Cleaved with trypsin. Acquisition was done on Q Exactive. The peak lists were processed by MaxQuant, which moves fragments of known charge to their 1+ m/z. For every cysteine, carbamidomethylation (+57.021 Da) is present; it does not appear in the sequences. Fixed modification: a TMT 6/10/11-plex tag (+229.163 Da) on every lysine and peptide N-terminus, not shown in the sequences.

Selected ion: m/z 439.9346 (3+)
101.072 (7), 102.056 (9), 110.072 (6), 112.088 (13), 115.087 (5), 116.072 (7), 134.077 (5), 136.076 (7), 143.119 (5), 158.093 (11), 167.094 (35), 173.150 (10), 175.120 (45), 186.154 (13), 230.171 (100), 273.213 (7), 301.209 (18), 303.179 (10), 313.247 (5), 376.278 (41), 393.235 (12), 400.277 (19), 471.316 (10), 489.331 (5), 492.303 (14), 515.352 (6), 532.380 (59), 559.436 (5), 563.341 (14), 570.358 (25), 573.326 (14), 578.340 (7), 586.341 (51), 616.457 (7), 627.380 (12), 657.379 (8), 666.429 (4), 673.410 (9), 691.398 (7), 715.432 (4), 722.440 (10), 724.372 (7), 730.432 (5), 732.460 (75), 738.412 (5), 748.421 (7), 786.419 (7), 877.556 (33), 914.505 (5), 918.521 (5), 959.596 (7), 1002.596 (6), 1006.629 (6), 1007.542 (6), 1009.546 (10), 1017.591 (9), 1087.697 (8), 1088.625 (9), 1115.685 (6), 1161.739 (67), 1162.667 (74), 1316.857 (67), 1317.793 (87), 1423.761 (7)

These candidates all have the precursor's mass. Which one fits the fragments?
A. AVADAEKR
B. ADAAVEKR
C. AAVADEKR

A, AVADAEKR.

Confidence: confident
Assignments: 230.171 is tag ion; 1317.793 is precursor; 732.460 is y4; 532.380 is y2; 586.341 is b4; 175.120 is y1; 400.277 is b2; 301.209 is b1; 563.341 is b7-H2O 2+; 112.088 is immonium R-NH3; 158.093 is y1-NH3; 471.316 is b3; 102.056 is immonium E; 1017.591 is y7; 657.379 is b5; 786.419 is b6; 273.213 is a1; 515.352 is y2-NH3; 918.521 is y6; 715.432 is y4-NH3